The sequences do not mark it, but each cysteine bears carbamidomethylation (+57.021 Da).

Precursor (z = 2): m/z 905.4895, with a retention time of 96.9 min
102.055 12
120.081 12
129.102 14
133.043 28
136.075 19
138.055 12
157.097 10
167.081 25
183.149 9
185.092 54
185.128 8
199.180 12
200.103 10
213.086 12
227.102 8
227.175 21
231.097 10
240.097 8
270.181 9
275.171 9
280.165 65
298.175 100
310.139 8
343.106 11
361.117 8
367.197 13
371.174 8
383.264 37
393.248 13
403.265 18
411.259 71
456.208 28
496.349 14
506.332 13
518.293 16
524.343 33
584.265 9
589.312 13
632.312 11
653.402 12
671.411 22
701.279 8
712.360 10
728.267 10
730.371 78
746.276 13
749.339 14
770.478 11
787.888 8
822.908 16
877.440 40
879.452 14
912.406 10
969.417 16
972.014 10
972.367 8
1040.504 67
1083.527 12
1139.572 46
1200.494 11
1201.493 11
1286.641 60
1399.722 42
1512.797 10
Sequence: PSIILFVYFPDDKQK, 99%
Molecular formula: C88H132N18O23
Error: -3.8 ppm
Taxon: Equus caballus
Observed mass: 1808.964 Da
Peak identities: y2 (275.171); y3 (403.265); y4 (518.293); y6 (730.371); y7 (877.440); y8 (1040.504); y9 (1139.572); y10 (1286.641); y11 (1399.722); y12 (1512.797); b2 (185.092); b3 (298.175); b4 (411.259); b5 (524.343); b6 (671.411); b7 (770.478); y1-H2O (129.102); y6-H2O (712.360); b2-H2O (167.081); b3-H2O (280.165); b4-H2O (393.248); b5-H2O (506.332); b6-H2O (653.402); a2 (157.097); a3 (270.181); a4 (383.264); a5 (496.349); int(II-CO) (199.180); int(PD) (213.086); int(II) (227.175); int(PDDK) (456.208); int(PDDKQ) (584.265); F immonium (120.081); Y immonium (136.075)

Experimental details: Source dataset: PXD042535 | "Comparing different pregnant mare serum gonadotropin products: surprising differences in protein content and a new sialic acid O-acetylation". Sample source (organism): Equus caballus. 50 µg of each product digested by modified FASP (3K MWCO filter, DTT reduction, iodoacetamide alkylation) with trypsin or GluC for 16 h, C18 ZipTip desalting; LC-MS/MS on Q Exactive. Conditions of this sample: material: pregnant mare serum gonadotropin product; product: company D. Digestion enzyme: trypsin. Spectrometer: Q Exactive.